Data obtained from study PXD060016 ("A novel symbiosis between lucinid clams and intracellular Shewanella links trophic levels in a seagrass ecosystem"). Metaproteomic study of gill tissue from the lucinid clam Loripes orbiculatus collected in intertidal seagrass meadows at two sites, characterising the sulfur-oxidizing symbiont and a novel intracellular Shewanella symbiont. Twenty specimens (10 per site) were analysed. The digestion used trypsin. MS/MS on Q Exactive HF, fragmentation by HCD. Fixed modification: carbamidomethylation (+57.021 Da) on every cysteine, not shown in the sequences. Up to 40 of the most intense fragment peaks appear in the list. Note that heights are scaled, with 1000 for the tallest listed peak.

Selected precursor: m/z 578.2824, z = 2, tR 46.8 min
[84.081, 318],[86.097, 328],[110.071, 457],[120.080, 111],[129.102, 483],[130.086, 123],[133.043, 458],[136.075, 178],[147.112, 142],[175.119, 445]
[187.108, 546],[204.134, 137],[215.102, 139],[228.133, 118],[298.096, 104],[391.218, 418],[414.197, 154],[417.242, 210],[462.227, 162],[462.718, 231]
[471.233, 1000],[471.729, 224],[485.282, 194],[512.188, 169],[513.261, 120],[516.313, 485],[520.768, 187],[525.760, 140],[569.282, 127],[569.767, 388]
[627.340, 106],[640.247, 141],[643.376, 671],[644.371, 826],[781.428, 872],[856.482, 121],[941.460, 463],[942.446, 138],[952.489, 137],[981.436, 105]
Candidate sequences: {"DVCHQVLER": "firm, 99%"}
Modifications: only the fixed ones
Elemental formula: C47H78N16O16S
Theoretical neutral mass: 1154.5502 Da
Bond coverage: 7 of 8
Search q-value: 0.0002
Measured neutral mass: 1154.550 Da
Order not fixed by the main ion series: L7-E8
Peak identities:
86.10 immonium L/I
110.07 immonium H
133.04 immonium C(cam)
175.12 y1
187.11 a2
215.10 b2
228.13 internal QV
298.10 internal CH
391.22 y6 2+
417.24 y3
462.23 y7-H2O 2+
462.72 y7-NH3 2+
471.23 y7 2+
512.19 b4
516.31 y4
520.77 y8 2+
569.77 precursor-NH3 2+
627.34 y5-NH3
640.25 b5
644.37 y5
781.43 y6
941.46 y7
981.44 b8